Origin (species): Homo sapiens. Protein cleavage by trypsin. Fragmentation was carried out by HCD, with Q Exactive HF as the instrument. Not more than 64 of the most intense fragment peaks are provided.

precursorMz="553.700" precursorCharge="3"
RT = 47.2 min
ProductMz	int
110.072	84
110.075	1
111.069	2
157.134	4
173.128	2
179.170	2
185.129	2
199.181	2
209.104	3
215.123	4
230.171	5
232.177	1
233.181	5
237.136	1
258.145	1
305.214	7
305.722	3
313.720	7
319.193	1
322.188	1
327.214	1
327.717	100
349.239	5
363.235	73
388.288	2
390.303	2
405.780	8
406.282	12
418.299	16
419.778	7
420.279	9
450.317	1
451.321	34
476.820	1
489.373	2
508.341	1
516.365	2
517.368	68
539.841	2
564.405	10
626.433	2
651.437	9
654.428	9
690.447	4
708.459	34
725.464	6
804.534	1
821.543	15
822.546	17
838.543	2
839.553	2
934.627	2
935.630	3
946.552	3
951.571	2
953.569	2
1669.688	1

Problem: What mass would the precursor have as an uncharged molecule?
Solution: 1658.078 Da, from (m/z − 1.00728) × 3.

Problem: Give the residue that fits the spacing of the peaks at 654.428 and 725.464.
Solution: Gap 71.036: alanine (A), residue mass 71.037.

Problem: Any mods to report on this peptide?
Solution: Yes, namely a TMTpro tag on the N-terminus and a TMTpro tag on K10.

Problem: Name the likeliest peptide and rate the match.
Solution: (tmtpro)-LVHAIIGSLK(tmtpro)
Reliability: high
Runners-up: -

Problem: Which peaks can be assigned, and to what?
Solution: 451.32: y1 | 564.41: y2 | 651.44: y3 | 708.46: y4 | 821.54: y5 | 934.63: y6 | 418.30: b1 | 517.37: b2 | 654.43: b3 | 327.72: b3^2 | 725.46: b4 | 363.24: b4^2 | 838.54: b5 | 419.78: b5^2 | 690.45: y4-18 | 390.30: a1 | 489.37: a2 | 626.43: a3 | 157.13: int. AI-28 | 185.13: int. AI | 209.10: int. HA | 237.14: int. VH | 258.15: int. IGS | 322.19: int. HAI | 110.07: immonium H | 305.21: tag ion

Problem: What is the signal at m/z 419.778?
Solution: At m/z 419.778 the ion is b5^2, which denotes the first 5 residues (LVHAI), charge 2+.